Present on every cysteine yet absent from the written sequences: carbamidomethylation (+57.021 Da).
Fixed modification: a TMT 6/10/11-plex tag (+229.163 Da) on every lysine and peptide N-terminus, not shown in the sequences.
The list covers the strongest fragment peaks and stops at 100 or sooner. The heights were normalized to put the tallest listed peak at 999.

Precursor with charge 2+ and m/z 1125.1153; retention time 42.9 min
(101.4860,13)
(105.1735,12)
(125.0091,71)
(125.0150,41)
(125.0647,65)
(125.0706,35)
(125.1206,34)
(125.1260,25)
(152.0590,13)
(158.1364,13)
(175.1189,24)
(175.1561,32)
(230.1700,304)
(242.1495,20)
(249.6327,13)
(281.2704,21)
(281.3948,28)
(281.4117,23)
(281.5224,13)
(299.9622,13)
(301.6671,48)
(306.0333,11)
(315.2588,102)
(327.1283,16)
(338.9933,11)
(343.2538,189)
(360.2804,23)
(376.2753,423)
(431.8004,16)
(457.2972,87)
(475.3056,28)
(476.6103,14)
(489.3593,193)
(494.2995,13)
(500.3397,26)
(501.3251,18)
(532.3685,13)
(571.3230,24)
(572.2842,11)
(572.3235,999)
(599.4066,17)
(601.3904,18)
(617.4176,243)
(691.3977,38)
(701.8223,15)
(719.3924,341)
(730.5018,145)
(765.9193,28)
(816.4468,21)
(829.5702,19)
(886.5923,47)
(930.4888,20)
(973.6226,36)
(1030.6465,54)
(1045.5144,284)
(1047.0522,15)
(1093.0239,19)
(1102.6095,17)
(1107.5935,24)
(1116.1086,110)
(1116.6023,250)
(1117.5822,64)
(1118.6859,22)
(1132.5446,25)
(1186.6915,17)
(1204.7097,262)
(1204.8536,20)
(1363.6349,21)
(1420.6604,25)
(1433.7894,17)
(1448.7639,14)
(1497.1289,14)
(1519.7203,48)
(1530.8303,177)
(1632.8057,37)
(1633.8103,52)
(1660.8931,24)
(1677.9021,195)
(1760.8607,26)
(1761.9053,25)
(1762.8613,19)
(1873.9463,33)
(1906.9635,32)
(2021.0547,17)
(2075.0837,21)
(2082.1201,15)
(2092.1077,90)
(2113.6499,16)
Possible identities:
1) INDFPNDSSGSGVIQIK: very strong, 99%
Formula: C93[13C]8H163N23[15N]2O32 | Theoretical neutral mass: 2248.2105 Da | Mass error: +2.5 ppm | Share of listed intensity explained: 80% | Precursor neutral mass: 2248.216 Da | Order taken from the database: none
Interpreted peaks: cleaved tag (230.1700); IQ internal (242.1495); a1 (315.2588); PND internal (327.1283); b1 (343.2538); y1 (376.2753); b2 (457.2972); y2 (489.3593); b3 (572.3235); y3-H2O (599.4066); y3 (617.4176); a4 (691.3977); b4 (719.3924); y4 (730.5018); y13++ (765.9193); b5 (816.4468); y5 (829.5702); y6 (886.5923); b6 (930.4888); y7 (973.6226); y8 (1030.6465); b7 (1045.5144); parent-H2O++ (1116.1086); parent-NH3++ (1116.6023); b8 (1132.5446); y10-H2O (1186.6915); y10 (1204.7097); b11 (1363.6349); b12 (1420.6604); y12 (1433.7894); b13 (1519.7203); y13 (1530.8303); b14 (1632.8057); b14 13C (1633.8103); y14 (1677.9021); b15 (1760.8607); b16 (1873.9463); y16 (1906.9635)

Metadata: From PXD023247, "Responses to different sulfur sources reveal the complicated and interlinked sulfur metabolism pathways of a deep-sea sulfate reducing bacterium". Material from Oceanidesulfovibrio marinus was analysed. Conditions of this sample: run type: fraction series; strain: CS1; material: cells. The digesting enzyme was trypsin. Tandem mass spectra were obtained on Q Exactive Plus by means of HCD fragmentation.